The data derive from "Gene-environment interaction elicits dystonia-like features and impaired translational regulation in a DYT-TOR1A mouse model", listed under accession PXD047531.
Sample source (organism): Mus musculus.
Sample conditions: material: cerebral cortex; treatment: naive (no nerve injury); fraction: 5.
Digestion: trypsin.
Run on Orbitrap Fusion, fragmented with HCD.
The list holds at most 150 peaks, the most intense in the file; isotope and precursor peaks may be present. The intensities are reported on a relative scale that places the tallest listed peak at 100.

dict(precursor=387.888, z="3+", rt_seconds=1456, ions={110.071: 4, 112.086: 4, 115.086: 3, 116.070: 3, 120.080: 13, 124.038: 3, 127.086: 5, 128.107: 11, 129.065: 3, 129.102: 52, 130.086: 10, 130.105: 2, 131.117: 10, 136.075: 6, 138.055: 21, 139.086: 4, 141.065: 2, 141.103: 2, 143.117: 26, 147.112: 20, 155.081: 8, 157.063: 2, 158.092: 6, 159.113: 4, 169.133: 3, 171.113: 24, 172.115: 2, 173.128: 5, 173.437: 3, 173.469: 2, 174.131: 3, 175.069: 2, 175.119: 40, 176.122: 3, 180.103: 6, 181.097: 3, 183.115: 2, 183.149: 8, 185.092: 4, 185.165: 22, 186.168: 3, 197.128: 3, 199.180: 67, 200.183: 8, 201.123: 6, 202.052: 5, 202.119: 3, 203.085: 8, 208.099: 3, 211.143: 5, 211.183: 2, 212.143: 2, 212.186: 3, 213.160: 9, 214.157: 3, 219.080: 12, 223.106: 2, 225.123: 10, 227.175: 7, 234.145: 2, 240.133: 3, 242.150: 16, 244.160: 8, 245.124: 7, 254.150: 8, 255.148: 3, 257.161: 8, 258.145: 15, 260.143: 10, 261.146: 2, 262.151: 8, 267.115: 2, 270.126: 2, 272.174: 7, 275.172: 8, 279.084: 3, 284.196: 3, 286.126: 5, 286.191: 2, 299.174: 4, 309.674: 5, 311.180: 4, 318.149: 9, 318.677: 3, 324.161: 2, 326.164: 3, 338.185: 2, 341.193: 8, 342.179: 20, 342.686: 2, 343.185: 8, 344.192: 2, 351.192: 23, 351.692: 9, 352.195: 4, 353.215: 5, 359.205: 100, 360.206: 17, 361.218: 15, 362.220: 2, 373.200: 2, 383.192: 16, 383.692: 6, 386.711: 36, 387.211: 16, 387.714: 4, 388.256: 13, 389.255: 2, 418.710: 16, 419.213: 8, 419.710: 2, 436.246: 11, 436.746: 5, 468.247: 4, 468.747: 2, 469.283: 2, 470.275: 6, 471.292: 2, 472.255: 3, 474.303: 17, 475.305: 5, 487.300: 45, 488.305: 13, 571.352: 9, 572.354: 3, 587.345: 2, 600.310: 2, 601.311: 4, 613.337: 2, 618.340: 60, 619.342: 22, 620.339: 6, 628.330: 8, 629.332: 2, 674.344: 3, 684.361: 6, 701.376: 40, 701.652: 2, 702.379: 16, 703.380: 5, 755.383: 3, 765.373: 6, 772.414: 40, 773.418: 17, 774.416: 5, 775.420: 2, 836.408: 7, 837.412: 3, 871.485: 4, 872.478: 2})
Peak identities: 175.119 [y1], 262.151 [y2], 359.205 [y3], 180.103 [y3++], 487.300 [y4], 618.340 [y5], 309.674 [y5++], 765.373 [y6], 383.192 [y6++], 836.408 [y7], 418.710 [y7++], 468.247 [y8++], 227.175 [b2], 158.092 [y1-NH3], 245.124 [y2-NH3], 341.193 [y3-H2O], 342.179 [y3-NH3], 469.283 [y4-H2O], 470.275 [y4-NH3], 601.311 [y5-NH3], 701.376 [y6-CH4SO], 351.192 [y6-CH4SO++], 772.414 [y7-CH4SO], 386.711 [y7-CH4SO++], 871.485 [y8-CH4SO], 436.246 [y8-CH4SO++], 199.180 [a2], 284.196 [int. IVA], 318.149 [int. VAM(ox)], 112.086 [R-NH3 immonium], 176.122 [y1 isotope], 200.183 [a2 isotope], 343.185 [y3-NH3 isotope], 344.192 [y3-NH3 2nd isotope], 351.692 [y6-CH4SO++ isotope], 352.195 [y6-CH4SO++ 2nd isotope], 360.206 [y3 isotope], 383.692 [y6++ isotope], 387.211 [y7-CH4SO++ isotope], 387.714 [y7-CH4SO++ 2nd isotope], 419.213 [y7++ isotope], 436.746 [y8-CH4SO++ isotope], 468.747 [y8++ isotope], 488.305 [y4 isotope], 619.342 [y5 isotope], 702.379 [y6-CH4SO isotope], 703.380 [y6-CH4SO 2nd isotope], 773.418 [y7-CH4SO isotope], 774.416 [y7-CH4SO 2nd isotope], 775.420 [y7-CH4SO 3rd isotope], 837.412 [y7 isotope]
Candidate peptides:
#1 LIVAM(ox)MKPSR [0.99]
Elemental formula: C50H92N14O13S2 | Calculated mass: 1160.6410 Da | Bonds covered: 8 of 9 | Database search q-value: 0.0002 | Organism: Mus musculus | Order taken from the database: none